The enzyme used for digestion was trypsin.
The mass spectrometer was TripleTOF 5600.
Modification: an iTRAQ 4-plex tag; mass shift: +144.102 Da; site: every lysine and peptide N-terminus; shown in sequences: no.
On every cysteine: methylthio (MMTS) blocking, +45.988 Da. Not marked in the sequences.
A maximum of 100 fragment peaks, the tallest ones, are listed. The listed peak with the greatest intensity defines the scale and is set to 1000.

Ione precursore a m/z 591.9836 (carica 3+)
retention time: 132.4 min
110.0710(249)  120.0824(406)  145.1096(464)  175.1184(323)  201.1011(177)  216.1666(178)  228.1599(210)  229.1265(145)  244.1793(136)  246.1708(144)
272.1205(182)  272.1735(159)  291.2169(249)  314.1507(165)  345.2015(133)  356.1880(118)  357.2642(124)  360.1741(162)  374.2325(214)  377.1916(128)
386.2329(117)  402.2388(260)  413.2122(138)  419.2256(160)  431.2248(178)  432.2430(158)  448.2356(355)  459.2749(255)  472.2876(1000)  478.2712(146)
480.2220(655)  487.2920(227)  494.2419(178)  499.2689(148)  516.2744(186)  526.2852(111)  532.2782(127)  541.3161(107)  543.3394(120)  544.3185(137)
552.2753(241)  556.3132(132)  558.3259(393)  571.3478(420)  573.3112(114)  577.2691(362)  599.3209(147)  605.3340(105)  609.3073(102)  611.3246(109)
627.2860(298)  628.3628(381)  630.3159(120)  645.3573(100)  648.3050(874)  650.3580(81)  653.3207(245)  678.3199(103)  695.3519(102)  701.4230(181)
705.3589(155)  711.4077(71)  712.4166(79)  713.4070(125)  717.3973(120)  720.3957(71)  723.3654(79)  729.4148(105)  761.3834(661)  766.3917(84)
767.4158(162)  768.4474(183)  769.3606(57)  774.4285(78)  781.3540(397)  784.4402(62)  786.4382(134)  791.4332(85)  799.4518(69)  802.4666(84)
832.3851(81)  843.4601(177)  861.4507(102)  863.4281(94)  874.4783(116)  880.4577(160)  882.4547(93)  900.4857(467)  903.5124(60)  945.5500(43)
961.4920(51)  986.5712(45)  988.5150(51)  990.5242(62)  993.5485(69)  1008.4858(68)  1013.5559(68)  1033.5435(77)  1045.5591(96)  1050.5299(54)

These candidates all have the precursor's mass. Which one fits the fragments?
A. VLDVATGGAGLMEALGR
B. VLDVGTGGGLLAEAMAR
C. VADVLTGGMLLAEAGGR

Pick B, VLDVGTGGGLLAEAMAR. Series b and y, matched ions: 6 for A, 18 for B and 5 for C.

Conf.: confident
Peak assignments: [(175.12, "y1"), (377.19, "y3"), (448.24, "y4"), (577.27, "y5"), (648.31, "y6"), (761.38, "y7"), (874.48, "y8"), (988.52, "y10"), (1045.56, "y11"), (244.18, "b1"), (357.26, "b2"), (472.29, "b3"), (571.35, "b4"), (628.36, "b5"), (729.41, "b6"), (786.44, "b7"), (843.46, "b8"), (900.49, "b9"), (1013.56, "b10"), (229.13, "y2-NH3"), (360.17, "y3-NH3"), (711.41, "b6-H2O"), (768.45, "b7-H2O"), (882.45, "b9-H2O"), (701.42, "a6"), (272.12, "DVG internal"), (145.11, "whole tag")]